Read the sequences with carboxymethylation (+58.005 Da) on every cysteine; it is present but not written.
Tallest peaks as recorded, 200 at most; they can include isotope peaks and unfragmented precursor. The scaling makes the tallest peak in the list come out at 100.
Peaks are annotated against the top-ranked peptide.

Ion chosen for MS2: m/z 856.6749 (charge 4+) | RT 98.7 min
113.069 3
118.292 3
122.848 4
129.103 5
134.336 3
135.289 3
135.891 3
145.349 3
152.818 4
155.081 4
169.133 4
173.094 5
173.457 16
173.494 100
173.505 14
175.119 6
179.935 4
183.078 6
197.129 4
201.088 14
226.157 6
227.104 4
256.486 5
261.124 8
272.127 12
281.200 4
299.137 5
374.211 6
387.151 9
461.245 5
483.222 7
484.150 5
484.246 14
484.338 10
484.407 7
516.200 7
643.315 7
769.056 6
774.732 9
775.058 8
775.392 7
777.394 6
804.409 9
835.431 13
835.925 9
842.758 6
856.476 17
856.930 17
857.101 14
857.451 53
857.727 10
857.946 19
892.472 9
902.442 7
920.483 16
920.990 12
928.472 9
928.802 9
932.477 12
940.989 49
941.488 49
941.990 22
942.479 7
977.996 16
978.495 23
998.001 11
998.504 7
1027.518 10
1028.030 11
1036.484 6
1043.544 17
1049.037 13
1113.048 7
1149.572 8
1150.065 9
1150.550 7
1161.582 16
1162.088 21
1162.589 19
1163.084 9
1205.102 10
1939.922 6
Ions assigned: 175.119 -> y1, 892.472 -> y17++, 940.989 -> y18++, 998.001 -> y19++, 1113.048 -> y21++, 1161.582 -> y22++, 774.732 -> y22+++, 1205.102 -> y23++, 201.088 -> b2, 272.127 -> b3, 902.442 -> b9, 804.409 -> y15-H2O++, 932.477 -> y18-NH3++, 183.078 -> b2-H2O, 173.094 -> a2, 374.211 -> internal PYL, 461.245 -> internal PYLS, 941.488 -> y18++ iso1, 941.990 -> y18++ iso2, 998.504 -> y19++ iso1, 1162.088 -> y22++ iso1, 1162.589 -> y22++ iso2, 1163.084 -> y22++ iso3
Call: AEASSPVPYLSPETNPASSTSAVNHNVNLTNVR
Confidence in the match: 90%
Calculated mass: 3422.6702 Da
Mass error: +0.1 ppm
Explained intensity: 33%
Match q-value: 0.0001
Neutral mass: 3422.670 Da
Stretches of unproven order: A1-E2, S4-Y9, E13-T14, A17-V32

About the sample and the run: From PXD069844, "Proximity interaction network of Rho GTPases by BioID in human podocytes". This one is from Homo sapiens. The sample: material: immortalized podocytes, streptavidin pulldown; treatment: BioID bait Cdc42; genotype: wild type. For digestion, trypsin was used. Which instrument? Orbitrap Fusion.